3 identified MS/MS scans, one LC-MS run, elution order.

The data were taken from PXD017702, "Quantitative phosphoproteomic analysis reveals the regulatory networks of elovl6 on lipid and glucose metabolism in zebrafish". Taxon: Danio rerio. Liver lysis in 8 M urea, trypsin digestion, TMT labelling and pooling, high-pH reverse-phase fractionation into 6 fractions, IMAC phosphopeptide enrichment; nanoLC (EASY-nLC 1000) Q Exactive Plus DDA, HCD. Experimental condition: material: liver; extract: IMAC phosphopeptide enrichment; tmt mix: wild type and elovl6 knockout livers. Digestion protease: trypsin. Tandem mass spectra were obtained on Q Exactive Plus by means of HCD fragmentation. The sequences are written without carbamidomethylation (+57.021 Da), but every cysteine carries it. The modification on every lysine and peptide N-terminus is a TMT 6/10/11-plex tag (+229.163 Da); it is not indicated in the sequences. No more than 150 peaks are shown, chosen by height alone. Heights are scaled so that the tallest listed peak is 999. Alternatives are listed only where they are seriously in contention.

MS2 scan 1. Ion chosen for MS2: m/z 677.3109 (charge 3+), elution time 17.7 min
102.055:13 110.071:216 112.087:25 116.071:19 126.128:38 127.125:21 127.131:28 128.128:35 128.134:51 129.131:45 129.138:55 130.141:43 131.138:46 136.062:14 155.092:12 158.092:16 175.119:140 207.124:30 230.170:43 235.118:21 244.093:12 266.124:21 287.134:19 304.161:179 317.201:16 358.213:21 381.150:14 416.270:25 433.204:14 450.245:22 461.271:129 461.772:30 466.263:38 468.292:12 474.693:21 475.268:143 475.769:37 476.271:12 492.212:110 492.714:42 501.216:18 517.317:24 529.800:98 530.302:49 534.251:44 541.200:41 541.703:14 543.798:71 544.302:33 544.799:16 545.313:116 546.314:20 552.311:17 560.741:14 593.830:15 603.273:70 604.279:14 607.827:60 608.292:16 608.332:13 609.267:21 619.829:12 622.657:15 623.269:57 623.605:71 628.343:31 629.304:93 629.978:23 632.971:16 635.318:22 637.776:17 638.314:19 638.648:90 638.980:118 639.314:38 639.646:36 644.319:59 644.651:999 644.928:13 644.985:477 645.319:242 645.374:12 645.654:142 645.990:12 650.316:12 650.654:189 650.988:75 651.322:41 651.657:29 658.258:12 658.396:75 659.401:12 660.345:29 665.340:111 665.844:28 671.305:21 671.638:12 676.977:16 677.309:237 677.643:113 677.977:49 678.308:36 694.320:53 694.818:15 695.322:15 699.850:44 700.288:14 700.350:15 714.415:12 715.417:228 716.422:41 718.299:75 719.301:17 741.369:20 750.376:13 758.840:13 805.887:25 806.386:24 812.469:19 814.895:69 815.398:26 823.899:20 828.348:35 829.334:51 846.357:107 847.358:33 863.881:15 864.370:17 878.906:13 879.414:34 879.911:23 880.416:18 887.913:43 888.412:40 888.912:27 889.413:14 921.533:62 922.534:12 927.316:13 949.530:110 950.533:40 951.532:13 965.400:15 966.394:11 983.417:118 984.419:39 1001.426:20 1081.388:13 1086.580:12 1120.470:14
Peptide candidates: {"SVELGPHHQDS(ph)TEER": "high, 99%"}
Theoretical neutral mass: 2028.9105 Da
Bond coverage: 14 of 14
Taxon: Danio rerio
Measured neutral mass: 2028.911 Da
Assignments:
- imm. E, 102.055
- imm. H, 110.071
- imm. R-NH3, 112.087
- tag reporter, 126.128
- tag reporter, 127.125
- tag reporter, 127.131
- tag reporter, 128.128
- tag reporter, 128.134
- tag reporter, 129.131
- tag reporter, 129.138
- tag reporter, 130.141
- tag reporter, 131.138
- y1-NH3, 158.092
- y1, 175.119
- internal PH-CO, 207.124
- tag ion, 230.170
- internal PH, 235.118
- internal QD, 244.093
- internal HQ, 266.124
- y2-NH3, 287.134
- y2, 304.161
- b1, 317.201
- internal HQD, 381.150
- b2, 416.270
- y3, 433.204
- b7-H2O 2+, 466.263
- b7 2+, 475.268
- b7 2+ isotope, 475.769
- b7 2+ 2nd isotope, 476.271
- y8-H3PO4 2+, 492.212
- y8-H3PO4 2+ isotope, 492.714
- a3, 517.317
- y4, 534.251
- y8 2+, 541.200
- y8 2+ isotope, 541.703
- b8 2+, 543.798
- b8 2+ isotope, 544.302
- b8 2+ 2nd isotope, 544.799
- b3, 545.313
- b3 isotope, 546.314
- y9-H3PO4 2+, 560.741
- y5-H3PO4, 603.273
- y5-H3PO4 isotope, 604.279
- b9 2+, 607.827
- b9 2+ isotope, 608.332
- y10-H3PO4 2+, 609.267
- y11-H3PO4 2+, 637.776
- parent-H3PO4 3+, 644.651
- parent-H3PO4 3+ isotope, 644.985
- parent-H3PO4 3+ 2nd isotope, 645.319
- parent-H3PO4 3+ 3rd isotope, 645.654
- y10 2+, 658.258
- b4, 658.396
- b4 isotope, 659.401
- b10 2+, 665.340
- b10 2+ isotope, 665.844
- parent-H2O 3+, 671.305
- parent-H2O 3+ isotope, 671.638
- parent 3+, 677.309
- parent 3+ isotope, 677.643
- parent 3+ 2nd isotope, 677.977
- parent 3+ 3rd isotope, 678.308
- y12-H3PO4 2+, 694.320
- y12-H3PO4 2+ isotope, 694.818
- y12-H3PO4 2+ 2nd isotope, 695.322
- b11-H3PO4 2+, 699.850
- b11-H3PO4 2+ isotope, 700.350
- b5, 715.417
- b5 isotope, 716.422
- y6-H3PO4, 718.299
- y6-H3PO4 isotope, 719.301
- b12-H3PO4 2+, 750.376
- y13-H3PO4 2+, 758.840
- b6, 812.469
- b13-H3PO4 2+, 814.895
- b13-H3PO4 2+ isotope, 815.398
- y7-H3PO4, 846.357
- y7-H3PO4 isotope, 847.358
- b13 2+, 863.881
- b14-H3PO4 2+, 879.414
- b14-H3PO4 2+ isotope, 879.911
- b14-H3PO4 2+ 2nd isotope, 880.416
- a7, 921.533
- a7 isotope, 922.534
- y7-NH3, 927.316
- b7, 949.530
- b7 isotope, 950.533
- b7 2nd isotope, 951.532
- y8-H3PO4, 983.417
- y8-H3PO4 isotope, 984.419
- y8, 1081.388
- b8, 1086.580
- y9-H3PO4, 1120.470

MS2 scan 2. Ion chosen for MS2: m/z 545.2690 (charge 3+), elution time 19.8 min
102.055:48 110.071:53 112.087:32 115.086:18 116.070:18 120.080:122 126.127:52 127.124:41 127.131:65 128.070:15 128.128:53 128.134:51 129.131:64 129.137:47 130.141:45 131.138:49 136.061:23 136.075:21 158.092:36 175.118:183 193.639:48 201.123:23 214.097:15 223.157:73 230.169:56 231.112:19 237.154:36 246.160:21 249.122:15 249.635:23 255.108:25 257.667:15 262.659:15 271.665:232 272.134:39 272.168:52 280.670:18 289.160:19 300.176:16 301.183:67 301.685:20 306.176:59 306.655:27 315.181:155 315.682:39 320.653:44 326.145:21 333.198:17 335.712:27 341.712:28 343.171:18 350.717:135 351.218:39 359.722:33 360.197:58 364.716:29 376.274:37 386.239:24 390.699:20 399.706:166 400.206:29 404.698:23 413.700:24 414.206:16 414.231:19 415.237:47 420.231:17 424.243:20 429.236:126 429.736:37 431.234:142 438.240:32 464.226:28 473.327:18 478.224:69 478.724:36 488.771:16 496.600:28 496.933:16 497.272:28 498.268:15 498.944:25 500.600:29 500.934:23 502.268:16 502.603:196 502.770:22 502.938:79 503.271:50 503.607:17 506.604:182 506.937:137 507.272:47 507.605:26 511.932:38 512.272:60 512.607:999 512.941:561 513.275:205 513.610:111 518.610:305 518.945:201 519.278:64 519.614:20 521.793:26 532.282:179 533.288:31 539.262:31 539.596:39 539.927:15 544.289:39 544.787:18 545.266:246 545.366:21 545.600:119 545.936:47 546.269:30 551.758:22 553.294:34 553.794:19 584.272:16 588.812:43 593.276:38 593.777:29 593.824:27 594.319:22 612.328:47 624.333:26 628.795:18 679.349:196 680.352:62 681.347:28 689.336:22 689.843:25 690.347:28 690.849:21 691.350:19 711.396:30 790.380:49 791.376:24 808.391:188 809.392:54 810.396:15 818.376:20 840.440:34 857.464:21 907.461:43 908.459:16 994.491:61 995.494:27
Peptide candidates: {"RSS(ph)SVEFTAANR": "fairly high, 90%", "RS(ph)SSVEFTAANR": "very low, 10%"}
Theoretical neutral mass: 1632.7824 Da
Bond coverage: 11 of 11
Measured neutral mass: 1632.785 Da
Assignments, taking the likeliest candidate:
- imm. E, 102.055
- imm. R-NH3, 112.087
- imm. F, 120.080
- tag reporter, 126.127
- tag reporter, 127.124
- tag reporter, 127.131
- tag reporter, 128.128
- tag reporter, 128.134
- tag reporter, 129.131
- tag reporter, 129.137
- tag reporter, 130.141
- tag reporter, 131.138
- y1-NH3, 158.092
- y1, 175.118
- b1 2+, 193.639
- tag ion, 230.169
- internal FT-H2O, 231.112
- b2 2+, 237.154
- internal FT, 249.122
- b3-H3PO4 2+, 271.665
- y2-NH3, 272.134
- b3-H3PO4 2+ isotope, 272.168
- y2, 289.160
- b4-H3PO4 2+, 315.181
- b4-H3PO4 2+ isotope, 315.682
- b3 2+, 320.653
- y3-NH3, 343.171
- y3, 360.197
- b5-H3PO4 2+, 364.716
- y7 2+, 404.698
- b5 2+, 413.700
- b6-H3PO4 2+, 429.236
- b6-H3PO4 2+ isotope, 429.736
- y4, 431.234
- b6 2+, 478.224
- b6 2+ isotope, 478.724
- b7-H3PO4 2+, 502.770
- parent-H3PO4 3+, 512.607
- parent-H3PO4 3+ isotope, 512.941
- parent-H3PO4 3+ 2nd isotope, 513.275
- parent-H3PO4 3+ 3rd isotope, 513.610
- y5, 532.282
- y5 isotope, 533.288
- parent-H2O 3+, 539.262
- parent-NH3 3+, 539.596
- parent-NH3 3+ isotope, 539.927
- parent 3+, 545.266
- parent 3+ isotope, 545.600
- parent 3+ 2nd isotope, 545.936
- parent 3+ 3rd isotope, 546.269
- b7 2+, 551.758
- b8-H3PO4 2+, 553.294
- b8-H3PO4 2+ isotope, 553.794
- b9-H3PO4 2+, 588.812
- b8-H2O 2+, 593.276
- b8-H2O 2+ isotope, 593.777
- b10-H3PO4 2+, 624.333
- b9-H2O 2+, 628.795
- y6, 679.349
- y6 isotope, 680.352
- b11-H3PO4 2+, 681.347
- y7-H2O, 790.380
- y7, 808.391
- y7 isotope, 809.392
- y7 2nd isotope, 810.396
- b6-H3PO4, 857.464
- y8, 907.461
- y8 isotope, 908.459
- y9, 994.491
- y9 isotope, 995.494

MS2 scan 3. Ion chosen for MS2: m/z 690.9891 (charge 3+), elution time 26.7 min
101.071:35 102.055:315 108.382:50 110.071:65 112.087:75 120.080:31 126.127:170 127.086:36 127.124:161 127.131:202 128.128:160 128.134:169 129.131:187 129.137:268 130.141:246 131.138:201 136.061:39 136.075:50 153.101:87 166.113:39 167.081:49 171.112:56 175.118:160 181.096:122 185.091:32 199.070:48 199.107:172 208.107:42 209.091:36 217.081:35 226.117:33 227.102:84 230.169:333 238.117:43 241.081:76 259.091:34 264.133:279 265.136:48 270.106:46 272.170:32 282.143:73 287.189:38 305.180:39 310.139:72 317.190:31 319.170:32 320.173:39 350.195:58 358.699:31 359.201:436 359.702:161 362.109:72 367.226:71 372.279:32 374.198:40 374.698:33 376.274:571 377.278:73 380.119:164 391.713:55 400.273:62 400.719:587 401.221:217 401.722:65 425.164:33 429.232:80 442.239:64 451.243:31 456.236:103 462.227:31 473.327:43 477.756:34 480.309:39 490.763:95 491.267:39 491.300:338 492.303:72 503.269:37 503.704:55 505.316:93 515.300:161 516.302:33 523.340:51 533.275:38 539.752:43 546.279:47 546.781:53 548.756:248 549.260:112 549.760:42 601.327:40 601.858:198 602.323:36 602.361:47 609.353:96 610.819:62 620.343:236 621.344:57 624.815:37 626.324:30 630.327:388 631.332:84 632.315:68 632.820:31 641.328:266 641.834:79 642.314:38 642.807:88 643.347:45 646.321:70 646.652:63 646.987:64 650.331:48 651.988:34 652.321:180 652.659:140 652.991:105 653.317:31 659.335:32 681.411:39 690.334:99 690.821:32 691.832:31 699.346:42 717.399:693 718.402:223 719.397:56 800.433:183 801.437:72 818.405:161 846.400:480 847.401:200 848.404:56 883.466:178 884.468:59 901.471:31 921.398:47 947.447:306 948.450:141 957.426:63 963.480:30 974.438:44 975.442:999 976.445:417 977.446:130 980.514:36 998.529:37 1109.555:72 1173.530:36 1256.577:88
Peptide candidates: {"GLDDSEEPTT(ph)PEDK": "high, 98%"}
Theoretical neutral mass: 2069.9448 Da
Bond coverage: 10 of 13
Taxon: Danio rerio
Measured neutral mass: 2069.945 Da
Assignments:
- imm. E, 102.055
- tag reporter, 126.127
- tag reporter, 127.124
- tag reporter, 127.131
- tag reporter, 128.128
- tag reporter, 128.134
- tag reporter, 129.131
- tag reporter, 129.137
- tag reporter, 130.141
- tag reporter, 131.138
- internal PT-CO, 171.112
- internal PT-H2O, 181.096
- internal SE-H2O, 199.070
- internal PT, 199.107
- internal EP-H2O, 209.091
- internal SE, 217.081
- internal EP, 227.102
- tag ion, 230.169
- internal EE-H2O, 241.081
- internal EE, 259.091
- b1, 287.189
- y4-H2O 2+, 350.195
- y4 2+, 359.201
- y4 2+ isotope, 359.702
- internal PTT(ph)-H2O, 362.109
- a2, 372.279
- y1, 376.274
- y1 isotope, 377.278
- internal PTT(ph), 380.119
- b2, 400.273
- y5-H3PO4 2+, 400.719
- y5-H3PO4 2+ isotope, 401.221
- y5-H3PO4 2+ 2nd isotope, 401.722
- y6-H3PO4 2+, 451.243
- y2, 491.300
- y2 isotope, 492.303
- b3, 515.300
- b3 isotope, 516.302
- y7-H2O 2+, 539.752
- y7 2+, 548.756
- y7 2+ isotope, 549.260
- y7 2+ 2nd isotope, 549.760
- y3, 620.343
- y3 isotope, 621.344
- b4, 630.327
- b4 isotope, 631.332
- b5-H2O, 699.346
- y4, 717.399
- y4 isotope, 718.402
- y5-H3PO4, 800.433
- y5-H3PO4 isotope, 801.437
- a6, 818.405
- b6, 846.400
- b6 isotope, 847.401
- b6 2nd isotope, 848.404
- y6-H3PO4, 901.471
- a7, 947.447
- a7 isotope, 948.450
- b7-H2O, 957.426
- b7, 975.442
- b7 isotope, 976.445
- b7 2nd isotope, 977.446
- y7-H3PO4, 998.529
- b10-H3PO4, 1256.577